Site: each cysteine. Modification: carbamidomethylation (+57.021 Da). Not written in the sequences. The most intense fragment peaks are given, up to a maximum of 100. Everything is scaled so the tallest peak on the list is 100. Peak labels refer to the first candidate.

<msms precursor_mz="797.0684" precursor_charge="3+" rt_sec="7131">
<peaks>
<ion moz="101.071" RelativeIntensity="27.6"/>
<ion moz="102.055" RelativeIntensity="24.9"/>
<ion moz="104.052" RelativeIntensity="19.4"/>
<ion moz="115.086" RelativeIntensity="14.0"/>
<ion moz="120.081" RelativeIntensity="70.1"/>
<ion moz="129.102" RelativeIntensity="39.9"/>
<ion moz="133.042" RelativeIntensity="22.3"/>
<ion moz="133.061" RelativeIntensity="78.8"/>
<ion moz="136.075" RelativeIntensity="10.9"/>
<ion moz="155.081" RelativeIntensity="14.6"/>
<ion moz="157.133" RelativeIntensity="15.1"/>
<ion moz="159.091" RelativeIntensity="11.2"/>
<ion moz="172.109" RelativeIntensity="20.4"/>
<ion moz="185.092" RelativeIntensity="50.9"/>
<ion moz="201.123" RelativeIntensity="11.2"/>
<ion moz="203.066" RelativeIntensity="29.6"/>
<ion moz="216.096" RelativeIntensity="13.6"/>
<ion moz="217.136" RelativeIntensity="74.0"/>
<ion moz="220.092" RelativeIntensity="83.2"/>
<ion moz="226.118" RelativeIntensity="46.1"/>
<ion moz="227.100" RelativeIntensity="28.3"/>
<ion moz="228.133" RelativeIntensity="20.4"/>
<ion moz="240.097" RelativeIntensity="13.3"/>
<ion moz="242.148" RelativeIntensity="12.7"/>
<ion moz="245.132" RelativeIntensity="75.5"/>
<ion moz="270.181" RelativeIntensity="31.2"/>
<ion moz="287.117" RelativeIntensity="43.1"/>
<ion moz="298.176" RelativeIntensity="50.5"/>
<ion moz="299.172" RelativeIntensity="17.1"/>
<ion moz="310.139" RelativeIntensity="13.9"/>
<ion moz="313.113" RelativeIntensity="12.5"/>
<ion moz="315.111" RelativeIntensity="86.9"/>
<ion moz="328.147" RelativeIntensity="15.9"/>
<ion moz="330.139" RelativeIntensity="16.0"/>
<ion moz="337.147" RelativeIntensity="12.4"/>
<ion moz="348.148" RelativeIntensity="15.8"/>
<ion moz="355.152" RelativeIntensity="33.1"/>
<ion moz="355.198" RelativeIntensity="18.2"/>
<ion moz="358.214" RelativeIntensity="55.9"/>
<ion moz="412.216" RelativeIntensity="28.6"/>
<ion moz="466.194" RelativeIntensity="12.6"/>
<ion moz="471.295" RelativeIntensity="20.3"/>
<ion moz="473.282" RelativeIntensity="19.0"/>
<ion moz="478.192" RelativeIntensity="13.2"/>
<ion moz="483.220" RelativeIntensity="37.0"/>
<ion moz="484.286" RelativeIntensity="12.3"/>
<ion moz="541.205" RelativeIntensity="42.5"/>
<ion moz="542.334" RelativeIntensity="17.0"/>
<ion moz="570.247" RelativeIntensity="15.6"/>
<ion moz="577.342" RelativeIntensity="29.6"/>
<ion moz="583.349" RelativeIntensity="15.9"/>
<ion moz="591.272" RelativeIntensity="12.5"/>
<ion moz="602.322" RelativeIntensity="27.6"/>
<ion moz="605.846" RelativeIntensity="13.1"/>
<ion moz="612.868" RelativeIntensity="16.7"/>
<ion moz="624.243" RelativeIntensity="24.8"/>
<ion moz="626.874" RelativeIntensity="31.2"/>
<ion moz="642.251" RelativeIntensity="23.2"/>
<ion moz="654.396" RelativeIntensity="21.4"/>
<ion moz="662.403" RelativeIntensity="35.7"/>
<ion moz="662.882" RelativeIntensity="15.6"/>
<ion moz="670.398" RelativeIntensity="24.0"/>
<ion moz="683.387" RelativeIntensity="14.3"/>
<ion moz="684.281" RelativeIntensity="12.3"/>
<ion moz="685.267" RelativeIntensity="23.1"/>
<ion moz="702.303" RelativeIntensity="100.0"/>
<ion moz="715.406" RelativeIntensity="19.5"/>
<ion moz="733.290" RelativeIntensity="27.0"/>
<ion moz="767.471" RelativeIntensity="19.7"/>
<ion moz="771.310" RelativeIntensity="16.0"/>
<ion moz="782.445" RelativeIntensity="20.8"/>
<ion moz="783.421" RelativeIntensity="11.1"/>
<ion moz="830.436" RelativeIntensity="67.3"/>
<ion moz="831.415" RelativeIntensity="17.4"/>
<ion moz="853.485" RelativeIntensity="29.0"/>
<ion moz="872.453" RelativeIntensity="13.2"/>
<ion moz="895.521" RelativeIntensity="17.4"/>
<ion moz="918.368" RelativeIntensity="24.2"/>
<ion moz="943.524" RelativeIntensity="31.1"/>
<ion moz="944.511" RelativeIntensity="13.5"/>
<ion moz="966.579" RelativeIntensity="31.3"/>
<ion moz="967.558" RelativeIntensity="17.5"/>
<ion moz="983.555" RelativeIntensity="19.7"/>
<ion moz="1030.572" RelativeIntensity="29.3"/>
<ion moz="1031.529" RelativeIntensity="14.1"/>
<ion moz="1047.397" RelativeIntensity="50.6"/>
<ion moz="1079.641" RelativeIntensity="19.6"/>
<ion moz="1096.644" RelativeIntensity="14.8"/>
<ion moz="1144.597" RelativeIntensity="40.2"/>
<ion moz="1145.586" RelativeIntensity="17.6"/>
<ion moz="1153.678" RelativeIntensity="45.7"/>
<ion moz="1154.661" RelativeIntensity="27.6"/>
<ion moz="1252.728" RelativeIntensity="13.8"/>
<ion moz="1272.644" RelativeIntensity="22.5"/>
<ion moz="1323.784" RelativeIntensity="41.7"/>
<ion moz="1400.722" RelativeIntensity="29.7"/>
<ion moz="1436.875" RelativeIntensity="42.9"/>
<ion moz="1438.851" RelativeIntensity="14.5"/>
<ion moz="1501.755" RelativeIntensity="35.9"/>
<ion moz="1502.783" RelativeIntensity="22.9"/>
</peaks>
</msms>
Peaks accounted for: 473.282: y4, 602.322: y5, 715.406: y6, 358.214: y6²⁺, 830.436: y7, 943.524: y8, 1030.572: y9, 1144.597: y10, 1272.644: y11, 1400.722: y13, 1501.755: y14, 185.092: b2, 298.176: b3, 355.198: b4, 412.216: b5, 270.181: a3, 228.133: int. LGG, 242.148: int. ALG, 299.172: int. NLA, 330.139: int. QNS, 101.071: Q immonium, 102.055: E immonium, 120.081: F immonium
Candidate: [+42.0106]-AALGGFTDITGAQNSIDIENLAR
Posterior probability: 0.99
Other contenders: none found
Modifications: acetylation on the N-terminus
Elemental formula: C102H165N29O37
Error: -3.7 ppm
Observed mass: 2388.183 Da
Order taken from the database: A1-A2, F6-I9, G11-A12, N20-R23

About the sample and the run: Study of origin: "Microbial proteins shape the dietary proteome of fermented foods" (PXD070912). Sample details: material: tempeh; extract: SDS lysate, S-Trap tryptic peptides. Protein digestion was performed with trypsin. Recorded with HCD fragmentation (instrument: Orbitrap Exploris 480).